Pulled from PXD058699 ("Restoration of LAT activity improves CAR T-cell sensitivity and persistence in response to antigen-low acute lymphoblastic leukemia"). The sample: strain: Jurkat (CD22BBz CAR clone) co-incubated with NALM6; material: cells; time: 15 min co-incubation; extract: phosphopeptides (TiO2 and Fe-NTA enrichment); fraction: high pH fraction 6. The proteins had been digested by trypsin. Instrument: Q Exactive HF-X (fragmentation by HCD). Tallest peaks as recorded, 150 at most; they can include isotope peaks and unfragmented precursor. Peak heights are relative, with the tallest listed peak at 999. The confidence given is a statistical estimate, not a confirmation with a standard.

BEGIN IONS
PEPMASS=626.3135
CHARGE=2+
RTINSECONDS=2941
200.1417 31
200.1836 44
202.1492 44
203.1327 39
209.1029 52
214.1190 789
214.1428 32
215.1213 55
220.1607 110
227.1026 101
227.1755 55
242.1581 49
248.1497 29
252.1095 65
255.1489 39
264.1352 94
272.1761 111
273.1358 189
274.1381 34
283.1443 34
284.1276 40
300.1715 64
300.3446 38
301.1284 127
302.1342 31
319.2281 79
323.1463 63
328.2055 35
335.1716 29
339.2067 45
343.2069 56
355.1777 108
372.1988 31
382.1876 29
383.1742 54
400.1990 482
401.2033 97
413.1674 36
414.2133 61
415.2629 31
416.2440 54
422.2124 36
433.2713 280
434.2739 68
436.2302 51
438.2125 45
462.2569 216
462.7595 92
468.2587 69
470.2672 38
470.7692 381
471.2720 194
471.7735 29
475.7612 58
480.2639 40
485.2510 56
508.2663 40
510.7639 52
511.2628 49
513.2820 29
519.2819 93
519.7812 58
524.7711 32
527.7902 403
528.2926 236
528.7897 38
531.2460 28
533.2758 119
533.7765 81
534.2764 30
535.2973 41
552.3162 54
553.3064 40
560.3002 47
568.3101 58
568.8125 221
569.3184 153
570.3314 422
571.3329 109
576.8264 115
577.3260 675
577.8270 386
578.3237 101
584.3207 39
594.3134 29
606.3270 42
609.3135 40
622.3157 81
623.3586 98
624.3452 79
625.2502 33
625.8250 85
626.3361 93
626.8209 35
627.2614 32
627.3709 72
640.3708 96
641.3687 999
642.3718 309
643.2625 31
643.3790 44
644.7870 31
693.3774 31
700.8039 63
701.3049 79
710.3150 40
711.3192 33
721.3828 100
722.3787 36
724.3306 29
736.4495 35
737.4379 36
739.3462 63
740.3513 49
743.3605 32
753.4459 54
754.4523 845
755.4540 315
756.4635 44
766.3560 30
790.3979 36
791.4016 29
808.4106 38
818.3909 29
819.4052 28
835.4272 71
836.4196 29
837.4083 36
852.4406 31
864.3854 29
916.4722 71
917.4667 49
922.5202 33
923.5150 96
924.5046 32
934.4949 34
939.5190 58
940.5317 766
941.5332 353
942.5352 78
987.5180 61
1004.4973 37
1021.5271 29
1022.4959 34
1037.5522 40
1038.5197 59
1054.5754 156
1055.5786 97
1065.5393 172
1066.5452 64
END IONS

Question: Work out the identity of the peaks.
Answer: y4 = 531.2460, y6 = 739.3462, y7 = 852.4406, y8 = 1038.5197, b2 = 214.1190, b3 = 400.1990, b4 = 513.2820, b5 = 584.3207, b6 = 721.3828, b7 = 835.4272, b8 = 934.4949, y2-H3PO4 = 220.1607, y3-H3PO4 = 319.2281, y4-H3PO4 = 433.2713, y5-H3PO4 = 570.3314, y6-H3PO4 = 641.3687, y7-H3PO4 = 754.4523, y8-H3PO4 = 940.5317, y8-H3PO4^2 = 470.7692, y8-H2O^2 = 510.7639, y9-H3PO4 = 1054.5754, y9-H3PO4^2 = 527.7902, b3-H2O = 382.1876, b3-NH3 = 383.1742, b7-NH3 = 818.3909, b8-H2O = 916.4722, a3 = 372.1988, precursor-H3PO4^2 = 577.3260, AH internal = 209.1029, HN internal = 252.1095, WL-CO internal = 272.1761, WL internal = 300.1715, AHN internal = 323.1463, NWL internal = 414.2133, LAHN internal = 436.2302, NWLA internal = 485.2510, WLAH internal = 508.2663, b2+i = 215.1213, b3+i = 401.2033, y4-H3PO4+i = 434.2739, y8-H3PO4^2+i = 471.2720, y8-H3PO4^2+2i = 471.7735, y8-H2O^2+i = 511.2628, y9-H3PO4^2+i = 528.2926, y9-H3PO4^2+2i = 528.7897, y5-H3PO4+i = 571.3329, precursor-H3PO4^2+i = 577.8270, precursor-H3PO4^2+2i = 578.3237, y6-H3PO4+i = 642.3718, y6-H3PO4+2i = 643.3790, y6+i = 740.3513, y7-H3PO4+i = 755.4540, y7-H3PO4+2i = 756.4635, y8-H3PO4+i = 941.5332, y8-H3PO4+2i = 942.5352, y9-H3PO4+i = 1055.5786

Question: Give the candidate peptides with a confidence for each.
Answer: {"VNWLAHNVS(+79.97)K(+4.03)": "99%"}

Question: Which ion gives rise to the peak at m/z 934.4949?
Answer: You are looking at b8 at m/z 934.4949, which corresponds to the first 8 residues (VNWLAHNV), charge 1+.

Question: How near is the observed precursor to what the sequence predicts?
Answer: Computed m/z 626.3128, giving +1.1 ppm error.

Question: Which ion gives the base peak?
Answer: The annotation at m/z 641.3687 is y6-H3PO4, which stands for the last 6 residues (AHNVSK), charge 1+ after loss of phosphoric acid.

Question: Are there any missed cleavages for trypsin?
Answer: Zero missed sites.